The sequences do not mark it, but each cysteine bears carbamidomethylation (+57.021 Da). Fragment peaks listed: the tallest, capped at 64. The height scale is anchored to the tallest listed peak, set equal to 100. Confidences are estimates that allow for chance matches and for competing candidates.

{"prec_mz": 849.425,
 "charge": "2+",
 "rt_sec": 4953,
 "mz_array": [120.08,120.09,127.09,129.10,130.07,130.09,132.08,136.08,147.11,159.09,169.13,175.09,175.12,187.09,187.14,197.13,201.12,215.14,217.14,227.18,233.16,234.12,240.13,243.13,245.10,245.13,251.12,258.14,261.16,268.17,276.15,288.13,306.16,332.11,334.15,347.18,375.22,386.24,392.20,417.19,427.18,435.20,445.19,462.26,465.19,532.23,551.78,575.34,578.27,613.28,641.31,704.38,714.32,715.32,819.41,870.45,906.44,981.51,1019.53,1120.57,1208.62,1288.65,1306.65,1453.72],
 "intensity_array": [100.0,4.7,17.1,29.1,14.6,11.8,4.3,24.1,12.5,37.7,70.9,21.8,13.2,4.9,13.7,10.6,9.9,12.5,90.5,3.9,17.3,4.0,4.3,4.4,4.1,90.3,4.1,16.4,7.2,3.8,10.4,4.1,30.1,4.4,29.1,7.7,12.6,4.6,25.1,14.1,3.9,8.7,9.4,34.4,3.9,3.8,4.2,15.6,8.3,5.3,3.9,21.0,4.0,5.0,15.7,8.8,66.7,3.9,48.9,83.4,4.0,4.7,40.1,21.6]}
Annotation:
m/z 147.11: y1
m/z 276.15: y2
m/z 375.22: y3
m/z 462.26: y4
m/z 575.34: y5
m/z 704.38: y6
m/z 819.41: y7
m/z 906.44: y8
m/z 1019.53: y9
m/z 1120.57: y10
m/z 1306.65: y11
m/z 1453.72: y12
m/z 245.13: b2
m/z 392.20: b3
m/z 578.27: b4
m/z 129.10: y1-H2O
m/z 130.09: y1-NH3
m/z 258.14: y2-H2O
m/z 551.78: y10-H2O 2+
m/z 1288.65: y11-H2O
m/z 217.14: a2
m/z 187.14: TI-CO internal
m/z 197.13: TI-H2O internal
m/z 201.12: IS internal
m/z 215.14: TI internal
m/z 243.13: EL internal
m/z 306.16: FW-CO internal
m/z 332.11: SDE internal
m/z 334.15: FW internal
m/z 417.19: FWT-H2O internal
m/z 435.20: FWT internal
m/z 445.19: ISDE internal
m/z 120.08: imm. F
m/z 159.09: imm. W
Putative IDs:
* LMFWTISDELSVEK - 0.99
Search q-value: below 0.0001
Precursor neutral mass: 1696.835 Da

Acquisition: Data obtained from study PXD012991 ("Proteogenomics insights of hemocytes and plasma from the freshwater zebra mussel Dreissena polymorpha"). This one is from Dreissena polymorpha. Peptides were generated by digestion with trypsin. The spectra were recorded on Q Exactive.